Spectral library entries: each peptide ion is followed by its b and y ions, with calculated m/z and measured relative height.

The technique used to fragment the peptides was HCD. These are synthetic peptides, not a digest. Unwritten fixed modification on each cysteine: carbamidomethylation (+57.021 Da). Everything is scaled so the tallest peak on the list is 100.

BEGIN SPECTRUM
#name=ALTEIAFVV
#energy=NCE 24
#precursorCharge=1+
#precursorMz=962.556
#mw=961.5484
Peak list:
415.2187(27) b_4
528.3028(37) b_5
599.3399(57) b_6
746.4083(100) b_7
845.4767(97) b_8
END SPECTRUM

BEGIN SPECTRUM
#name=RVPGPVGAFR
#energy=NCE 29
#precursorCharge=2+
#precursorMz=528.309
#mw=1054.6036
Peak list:
175.1190(53) y_1
254.1555(2) b_5²⁺
256.1768(38) b_2
323.6872(9) y_6²⁺
332.2005(9) b_7²⁺
367.7190(7) b_8²⁺
400.7243(32) y_8²⁺
410.2510(4) b_4
450.2459(11) y_4
450.2585(11) y_9²⁺
507.3038(14) b_5
606.3722(15) b_6
646.3671(8) y_6
663.3937(12) b_7
703.3886(9) y_7
734.4308(31) b_8
800.4413(100) y_8
881.4992(34) b_9
899.5098(50) y_9
END SPECTRUM

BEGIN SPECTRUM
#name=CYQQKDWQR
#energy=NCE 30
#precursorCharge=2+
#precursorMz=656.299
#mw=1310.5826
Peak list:
175.1190(22) y_1
324.1013(37) b_2
452.1598(30) b_3
489.2568(75) y_3
604.2838(89) y_4
732.3787(100) y_5
860.4373(85) y_6
988.4959(100) y_7
END SPECTRUM

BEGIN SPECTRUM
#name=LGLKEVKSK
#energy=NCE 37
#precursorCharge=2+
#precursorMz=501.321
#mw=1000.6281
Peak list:
147.1128(46) y_1
171.1128(47) b_2
234.1448(100) y_2
284.1969(8) b_3
359.7265(38) y_6²⁺
362.2398(43) y_3
384.7525(2) b_7²⁺
412.2918(14) b_4
416.2686(22) y_7²⁺
444.7793(83) y_8²⁺
461.3082(46) y_4
541.3344(46) b_5
590.3508(91) y_5
640.4028(40) b_6
718.4457(75) y_6
768.4978(7) b_7
831.5298(15) y_7
855.5298(6) b_8
888.5513(36) y_8
END SPECTRUM

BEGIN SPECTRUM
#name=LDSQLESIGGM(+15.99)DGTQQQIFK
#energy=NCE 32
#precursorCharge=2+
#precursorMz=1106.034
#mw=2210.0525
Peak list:
147.1128(20) y_1
229.1183(33) b_2
294.1812(54) y_2
316.1503(8) b_3
407.2653(14) y_3
444.2089(56) b_4
535.3239(26) y_4
557.2930(29) b_5
663.3824(28) y_5
686.3356(13) b_6
773.3676(11) b_7
791.4410(19) y_6
949.5101(36) y_8
1064.5371(23) y_9
1211.5725(8) y_10
1268.5940(21) y_11
1325.6155(100) y_12
1438.6995(14) y_13
1525.7316(39) y_14
1654.7742(15) y_15
END SPECTRUM

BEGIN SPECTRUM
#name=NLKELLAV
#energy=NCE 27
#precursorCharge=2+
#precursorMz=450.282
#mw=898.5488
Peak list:
118.0863(100) y_1
189.1234(85) y_2
228.1343(15) b_2
356.2236(11) b_6²⁺
391.7422(4) b_7²⁺
485.2718(8) b_4
598.3559(58) b_5
672.4291(31) y_6
711.4399(70) b_6
782.4771(46) b_7
785.5131(3) y_7
END SPECTRUM

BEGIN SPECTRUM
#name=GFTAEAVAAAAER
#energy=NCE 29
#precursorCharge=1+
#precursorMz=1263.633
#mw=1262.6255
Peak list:
175.1190(94) y_1
375.1987(7) y_3
446.2358(16) y_4
506.2245(7) b_5
517.2729(15) y_5
577.2617(28) b_6
588.3100(6) y_6
676.3301(26) b_7
687.3784(8) y_7
747.3672(29) b_8
758.4155(100) y_8
818.4043(36) b_9
887.4581(6) y_9
889.4414(41) b_10
958.4952(8) y_10
960.4785(15) b_11
1059.5430(7) y_11
1089.5211(12) b_12
END SPECTRUM